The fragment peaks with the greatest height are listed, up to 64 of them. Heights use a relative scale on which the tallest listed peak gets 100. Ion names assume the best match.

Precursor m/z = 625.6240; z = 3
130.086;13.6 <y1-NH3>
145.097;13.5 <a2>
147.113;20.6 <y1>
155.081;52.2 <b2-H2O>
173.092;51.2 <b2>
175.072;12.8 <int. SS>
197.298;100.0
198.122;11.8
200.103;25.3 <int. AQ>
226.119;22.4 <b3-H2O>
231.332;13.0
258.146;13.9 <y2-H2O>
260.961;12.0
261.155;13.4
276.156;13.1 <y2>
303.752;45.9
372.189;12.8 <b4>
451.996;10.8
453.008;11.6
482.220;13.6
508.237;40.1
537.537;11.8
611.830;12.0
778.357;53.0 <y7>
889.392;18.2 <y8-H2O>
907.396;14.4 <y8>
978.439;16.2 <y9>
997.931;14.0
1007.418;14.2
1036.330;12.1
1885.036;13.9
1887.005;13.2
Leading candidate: ATAQPPTETAESSQAEEK 90%
Mods: none | Theoretical neutral mass: 1873.8541 Da | Precursor error: -2.1 ppm | Matched intensity: 49% | Order not fixed by the main ion series: A1-T2, A3-Q4, P5-T9, S12-E16

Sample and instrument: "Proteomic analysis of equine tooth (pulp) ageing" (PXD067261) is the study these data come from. The biological source of the sample is Equus caballus. Label-free proteomics of horse cheek tooth dental pulp to characterise protein changes with ageing and dental disease. Teeth came from mature adult, old healthy and diseased (apical infection) horses, with old healthy teeth as age-matched controls for disease. Experimental condition: material: dental pulp of cheek tooth; extract: guanidine hydrochloride extract. Digestion of the proteins employed trypsin. Instrument = Q Exactive HF.